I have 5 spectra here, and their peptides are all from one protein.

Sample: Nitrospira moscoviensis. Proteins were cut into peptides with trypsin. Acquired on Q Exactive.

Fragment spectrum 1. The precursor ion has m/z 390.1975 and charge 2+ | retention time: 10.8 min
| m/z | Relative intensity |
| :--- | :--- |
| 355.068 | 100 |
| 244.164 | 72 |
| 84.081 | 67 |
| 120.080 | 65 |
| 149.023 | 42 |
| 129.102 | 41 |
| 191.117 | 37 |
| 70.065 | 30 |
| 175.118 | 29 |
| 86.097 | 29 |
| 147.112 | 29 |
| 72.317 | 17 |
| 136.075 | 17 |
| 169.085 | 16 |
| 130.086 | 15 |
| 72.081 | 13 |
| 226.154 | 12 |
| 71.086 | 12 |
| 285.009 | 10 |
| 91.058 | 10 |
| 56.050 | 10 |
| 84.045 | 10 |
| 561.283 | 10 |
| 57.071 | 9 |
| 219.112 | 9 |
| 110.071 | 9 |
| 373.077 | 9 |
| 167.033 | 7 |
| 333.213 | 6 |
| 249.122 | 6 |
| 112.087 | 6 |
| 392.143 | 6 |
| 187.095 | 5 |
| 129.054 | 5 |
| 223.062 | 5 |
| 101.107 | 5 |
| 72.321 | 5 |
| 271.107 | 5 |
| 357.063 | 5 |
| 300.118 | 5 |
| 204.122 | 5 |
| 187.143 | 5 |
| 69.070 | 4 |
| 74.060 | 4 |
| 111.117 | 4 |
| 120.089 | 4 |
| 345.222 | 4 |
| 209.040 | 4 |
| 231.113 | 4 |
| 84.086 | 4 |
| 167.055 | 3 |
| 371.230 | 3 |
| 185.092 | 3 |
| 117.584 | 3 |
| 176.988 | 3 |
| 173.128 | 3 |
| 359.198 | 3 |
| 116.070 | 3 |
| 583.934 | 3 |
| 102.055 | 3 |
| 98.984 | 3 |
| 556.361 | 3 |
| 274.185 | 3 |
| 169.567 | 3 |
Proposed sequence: AFTTDPK (95%)
Marked peaks:
147.112	y1
244.164	y2
561.283	y5
219.112	b2
129.102	y1-H2O
130.086	y1-NH3
226.154	y2-H2O
191.117	a2
70.065	immonium P
74.060	immonium T
84.081	immonium K-NH3
101.107	immonium K
120.080	immonium F

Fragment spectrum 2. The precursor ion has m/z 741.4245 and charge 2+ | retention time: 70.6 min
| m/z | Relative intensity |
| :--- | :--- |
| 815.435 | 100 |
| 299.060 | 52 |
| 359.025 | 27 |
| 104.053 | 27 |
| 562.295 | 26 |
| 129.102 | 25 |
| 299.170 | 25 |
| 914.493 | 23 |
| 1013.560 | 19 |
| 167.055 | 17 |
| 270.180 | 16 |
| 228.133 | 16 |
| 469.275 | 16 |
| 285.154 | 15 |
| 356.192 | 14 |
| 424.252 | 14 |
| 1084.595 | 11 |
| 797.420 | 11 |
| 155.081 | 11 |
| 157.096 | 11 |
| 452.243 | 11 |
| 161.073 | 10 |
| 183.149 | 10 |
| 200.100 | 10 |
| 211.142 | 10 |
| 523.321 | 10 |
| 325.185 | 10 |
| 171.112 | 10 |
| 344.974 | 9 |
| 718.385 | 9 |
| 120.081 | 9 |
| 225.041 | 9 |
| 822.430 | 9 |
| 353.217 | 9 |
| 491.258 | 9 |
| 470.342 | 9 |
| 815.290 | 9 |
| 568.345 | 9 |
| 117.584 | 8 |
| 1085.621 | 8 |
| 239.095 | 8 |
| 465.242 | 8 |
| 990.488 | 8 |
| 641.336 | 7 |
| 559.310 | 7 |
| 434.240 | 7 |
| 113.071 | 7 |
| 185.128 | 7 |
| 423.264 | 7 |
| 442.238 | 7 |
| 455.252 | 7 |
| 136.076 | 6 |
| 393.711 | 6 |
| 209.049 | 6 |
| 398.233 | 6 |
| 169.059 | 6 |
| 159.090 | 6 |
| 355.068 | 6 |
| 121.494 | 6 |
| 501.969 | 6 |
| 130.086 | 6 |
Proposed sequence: LGVQAVVPGVAGTWK (99%)
Marked peaks:
434.240	y3
491.258	y4
562.295	y5
718.385	y7
815.435	y8
914.493	y9
1013.560	y10
1084.595	y11
171.112	b2
270.180	b3
398.233	b4
469.275	b5
568.345	b6
129.102	y1-H2O
130.086	y1-NH3
797.420	y8-H2O
452.243	b5-NH3
228.133	int GVA
285.154	int GVQ
299.170	int VQA
325.185	int PGVA
353.217	int VVPG
356.192	int GVQA
159.090	immonium W

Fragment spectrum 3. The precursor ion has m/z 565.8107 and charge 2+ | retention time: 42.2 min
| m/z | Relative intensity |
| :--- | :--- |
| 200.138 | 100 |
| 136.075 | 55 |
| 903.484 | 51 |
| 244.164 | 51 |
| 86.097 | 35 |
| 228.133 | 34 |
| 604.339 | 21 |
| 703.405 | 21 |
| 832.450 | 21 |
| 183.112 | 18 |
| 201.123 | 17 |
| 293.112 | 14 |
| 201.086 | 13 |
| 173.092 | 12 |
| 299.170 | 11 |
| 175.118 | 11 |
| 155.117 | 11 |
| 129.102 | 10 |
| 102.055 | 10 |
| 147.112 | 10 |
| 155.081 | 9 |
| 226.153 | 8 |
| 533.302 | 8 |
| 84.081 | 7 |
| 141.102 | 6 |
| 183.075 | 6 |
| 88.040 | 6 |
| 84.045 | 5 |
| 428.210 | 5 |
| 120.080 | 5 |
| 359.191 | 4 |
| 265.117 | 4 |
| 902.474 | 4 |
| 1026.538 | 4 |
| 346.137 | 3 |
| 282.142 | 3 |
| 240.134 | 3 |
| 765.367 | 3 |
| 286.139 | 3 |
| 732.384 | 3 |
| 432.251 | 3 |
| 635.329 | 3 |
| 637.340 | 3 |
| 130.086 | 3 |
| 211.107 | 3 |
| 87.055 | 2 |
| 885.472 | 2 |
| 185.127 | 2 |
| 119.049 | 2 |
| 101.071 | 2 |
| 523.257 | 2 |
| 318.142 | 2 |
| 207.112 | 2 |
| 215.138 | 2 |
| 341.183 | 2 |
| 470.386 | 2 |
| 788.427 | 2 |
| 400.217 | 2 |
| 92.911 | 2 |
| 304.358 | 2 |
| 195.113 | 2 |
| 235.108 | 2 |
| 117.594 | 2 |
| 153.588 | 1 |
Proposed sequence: NIAEVATSVAR (99%)
Marked peaks:
175.118	y1
432.251	y4
533.302	y5
604.339	y6
703.405	y7
832.450	y8
903.484	y9
228.133	b2
299.170	b3
428.210	b4
885.472	b9
211.107	b2-NH3
282.142	b3-NH3
87.055	a1
200.138	a2
400.217	a4
155.081	int AT-H2O
173.092	int AT
183.075	int AE-H2O
185.127	int IA
201.086	int AE
359.191	int VATS
84.045	immonium E-H2O
86.097	immonium L/I
102.055	immonium E

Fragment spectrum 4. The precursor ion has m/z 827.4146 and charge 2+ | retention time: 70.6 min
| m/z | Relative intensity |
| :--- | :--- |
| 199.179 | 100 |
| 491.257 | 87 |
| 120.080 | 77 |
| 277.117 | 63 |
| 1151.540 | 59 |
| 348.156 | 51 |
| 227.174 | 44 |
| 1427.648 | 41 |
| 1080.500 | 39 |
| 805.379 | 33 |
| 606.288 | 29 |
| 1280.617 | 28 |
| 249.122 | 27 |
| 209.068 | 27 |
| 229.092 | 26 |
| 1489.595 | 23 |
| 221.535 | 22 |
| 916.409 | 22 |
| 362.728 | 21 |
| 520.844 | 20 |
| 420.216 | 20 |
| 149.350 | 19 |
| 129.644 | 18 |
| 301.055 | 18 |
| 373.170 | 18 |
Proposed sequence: LIFEAFQQADAGTSR (99%)
Marked peaks:
420.216	y4
491.257	y5
606.288	y6
805.379	y8
1080.500	y10
1151.540	y11
1427.648	y13
227.174	b2
916.409	y9-NH3
199.179	a2
249.122	int FE-CO
277.117	int FE
348.156	int FEA
120.080	immonium F

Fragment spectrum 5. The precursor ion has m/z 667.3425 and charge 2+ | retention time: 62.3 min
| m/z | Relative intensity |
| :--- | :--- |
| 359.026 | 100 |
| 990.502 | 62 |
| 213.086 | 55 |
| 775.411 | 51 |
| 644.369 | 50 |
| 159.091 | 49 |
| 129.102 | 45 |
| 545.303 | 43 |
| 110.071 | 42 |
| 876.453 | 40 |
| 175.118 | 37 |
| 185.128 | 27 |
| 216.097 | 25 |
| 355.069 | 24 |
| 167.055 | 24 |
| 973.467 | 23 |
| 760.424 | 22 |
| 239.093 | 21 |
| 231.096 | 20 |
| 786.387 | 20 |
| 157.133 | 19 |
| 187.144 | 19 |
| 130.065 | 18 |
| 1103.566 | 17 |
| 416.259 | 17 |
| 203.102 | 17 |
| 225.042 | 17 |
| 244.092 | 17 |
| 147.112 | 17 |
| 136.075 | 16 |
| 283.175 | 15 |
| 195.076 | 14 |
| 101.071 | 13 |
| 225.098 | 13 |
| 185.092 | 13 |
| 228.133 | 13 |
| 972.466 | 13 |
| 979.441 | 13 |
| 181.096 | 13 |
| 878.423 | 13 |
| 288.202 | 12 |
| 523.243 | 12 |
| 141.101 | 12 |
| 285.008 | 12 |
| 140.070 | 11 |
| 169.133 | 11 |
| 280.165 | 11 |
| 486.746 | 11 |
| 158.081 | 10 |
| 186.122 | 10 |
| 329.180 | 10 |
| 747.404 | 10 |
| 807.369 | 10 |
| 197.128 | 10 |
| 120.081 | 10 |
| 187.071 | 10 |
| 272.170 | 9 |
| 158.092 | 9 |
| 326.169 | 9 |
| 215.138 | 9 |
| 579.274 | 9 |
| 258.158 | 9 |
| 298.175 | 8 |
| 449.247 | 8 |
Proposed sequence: ETINTMVEQLR (99%)
Marked peaks:
175.118	y1
288.202	y2
416.259	y3
545.303	y4
644.369	y5
775.411	y6
876.453	y7
990.502	y8
231.096	b2
158.092	y1-NH3
973.467	y8-NH3
486.746	y8-H2O^2
213.086	b2-H2O
326.169	b3-H2O
203.102	a2
329.180	int TIN
101.071	immonium Q

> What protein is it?
histidine kinase (NITMOv2_2703, A0A0K2GE31).